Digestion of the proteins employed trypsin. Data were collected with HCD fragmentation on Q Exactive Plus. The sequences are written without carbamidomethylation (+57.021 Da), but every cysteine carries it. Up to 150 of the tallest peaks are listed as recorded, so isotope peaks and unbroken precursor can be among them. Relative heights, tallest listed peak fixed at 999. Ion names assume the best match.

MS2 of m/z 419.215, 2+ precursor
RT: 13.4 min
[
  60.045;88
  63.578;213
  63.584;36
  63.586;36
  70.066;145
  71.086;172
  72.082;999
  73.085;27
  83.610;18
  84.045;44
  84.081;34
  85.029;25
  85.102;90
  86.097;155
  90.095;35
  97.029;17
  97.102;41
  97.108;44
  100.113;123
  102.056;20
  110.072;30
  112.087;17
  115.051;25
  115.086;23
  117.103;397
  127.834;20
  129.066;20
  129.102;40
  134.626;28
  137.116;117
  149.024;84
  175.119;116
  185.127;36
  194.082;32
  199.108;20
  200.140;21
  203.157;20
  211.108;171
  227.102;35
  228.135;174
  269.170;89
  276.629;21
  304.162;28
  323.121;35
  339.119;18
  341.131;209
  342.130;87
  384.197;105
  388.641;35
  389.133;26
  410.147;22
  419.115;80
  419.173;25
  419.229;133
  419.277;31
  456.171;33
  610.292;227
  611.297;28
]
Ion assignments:
mz,ion
269.170,y2
384.197,y3
610.292,y5
228.135,b2
137.116,y1-H2O
211.108,b2-NH3
200.140,a2
199.108,int PE-CO
227.102,int PE
342.130,int PED
456.171,int PEDN
70.066,immonium P
72.082,immonium V
84.045,immonium E-H2O
102.056,immonium E
73.085,immonium V 13C
611.297,y5 13C
Proposed peptides:
1) VQPEDNK[+8.0142] (85%)
Formula: C28[13C]6H56N8[15N]2O14; Backbone bonds with an ion: 3 of 6